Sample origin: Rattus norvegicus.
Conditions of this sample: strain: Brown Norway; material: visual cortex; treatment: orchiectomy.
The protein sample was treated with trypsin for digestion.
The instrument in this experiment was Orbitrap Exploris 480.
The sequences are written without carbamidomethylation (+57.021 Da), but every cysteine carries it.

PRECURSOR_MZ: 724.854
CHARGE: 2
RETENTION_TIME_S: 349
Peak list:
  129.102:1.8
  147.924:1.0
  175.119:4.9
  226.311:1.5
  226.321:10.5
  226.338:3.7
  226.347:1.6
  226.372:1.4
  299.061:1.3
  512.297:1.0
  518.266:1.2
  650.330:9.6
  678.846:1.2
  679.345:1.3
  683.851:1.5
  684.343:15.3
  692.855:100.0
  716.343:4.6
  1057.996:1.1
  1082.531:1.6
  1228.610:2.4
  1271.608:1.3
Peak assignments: 175.119 [y1 +R] | 518.266 [y4 +SQQ] | 512.297 [b4] | 716.343 [b6 +GM[Oxidation]] | 1228.610 [y11-CH4SO] | 1082.531 [b10-CH4SO] | 692.855 [parent-CH4SO++]
Likeliest peptide: RQVQGM[Oxidation]QSSQQR
Certainty: 0.90
Other possibilities: n/a
PTMs: oxidation on M6 | Calculated mass: 1447.6950 Da | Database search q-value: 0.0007 | Measured neutral mass: 1447.693 Da | Stretches of unproven order: R1-Q4, G5-M6, Q7-S8, S9-Q11